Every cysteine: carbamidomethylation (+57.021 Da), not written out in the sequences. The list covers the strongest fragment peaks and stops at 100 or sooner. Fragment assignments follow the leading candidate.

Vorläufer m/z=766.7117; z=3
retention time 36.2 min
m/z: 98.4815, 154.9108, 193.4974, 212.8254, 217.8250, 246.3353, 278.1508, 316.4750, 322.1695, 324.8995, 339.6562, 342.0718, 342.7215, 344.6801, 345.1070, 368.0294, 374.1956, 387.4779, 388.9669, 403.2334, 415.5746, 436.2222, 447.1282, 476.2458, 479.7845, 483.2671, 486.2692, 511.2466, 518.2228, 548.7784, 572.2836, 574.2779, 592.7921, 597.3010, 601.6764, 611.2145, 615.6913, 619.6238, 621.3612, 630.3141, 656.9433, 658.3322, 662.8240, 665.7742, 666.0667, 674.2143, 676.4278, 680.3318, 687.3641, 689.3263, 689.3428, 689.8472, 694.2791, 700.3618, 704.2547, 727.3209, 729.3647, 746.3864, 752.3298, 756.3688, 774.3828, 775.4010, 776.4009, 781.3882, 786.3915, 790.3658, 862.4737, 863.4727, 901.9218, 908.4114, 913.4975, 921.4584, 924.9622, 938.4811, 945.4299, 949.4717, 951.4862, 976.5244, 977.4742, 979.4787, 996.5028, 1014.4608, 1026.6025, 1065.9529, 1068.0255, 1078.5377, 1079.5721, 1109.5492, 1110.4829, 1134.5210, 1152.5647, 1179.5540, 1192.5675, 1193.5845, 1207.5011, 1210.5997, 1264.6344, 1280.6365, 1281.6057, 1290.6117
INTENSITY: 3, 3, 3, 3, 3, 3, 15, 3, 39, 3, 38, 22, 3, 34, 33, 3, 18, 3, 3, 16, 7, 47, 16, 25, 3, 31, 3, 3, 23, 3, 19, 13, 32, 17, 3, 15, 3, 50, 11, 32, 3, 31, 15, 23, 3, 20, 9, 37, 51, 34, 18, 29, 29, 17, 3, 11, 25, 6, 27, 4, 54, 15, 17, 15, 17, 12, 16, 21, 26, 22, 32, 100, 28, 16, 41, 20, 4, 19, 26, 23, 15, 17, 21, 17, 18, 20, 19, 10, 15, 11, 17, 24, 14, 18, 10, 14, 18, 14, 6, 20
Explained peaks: 278.1508 is y2 +MK | 949.4717 is y8 | 1078.5377 is y9 +E | 1179.5540 is y10 +T | 1280.6365 is y11 +T | 689.3428 is y12^2 +P | 574.2779 is b5 | 687.3641 is b6 +I | 774.3828 is b7 +S | 921.4584 is b8 +F | 680.3318 is y12-18^2 | 756.3688 is b7-18 | 945.4299 is b17-18^2 | 704.2547 is int(PTTEDC) | 689.8472 is y12^2 13C
Peptide matches:
* GRVTCISFPTTEDCIVAIMK - 0.90
Bond coverage: 9 of 19
Protein: Lactotransferrin (Ltf, P08071)
Species: Mus musculus
Residues whose order the peaks leave open: G1-C5, D13-I18, M19-K20

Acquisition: The sample is from Mus musculus. Sample conditions: material: spleen macrophages; health: beta-thalassemia; genotype: Hbbth3/+ (heterozygous beta1/beta2 globin deletion). Protease for the digest: trypsin. Instrument used: timsTOF Pro 2.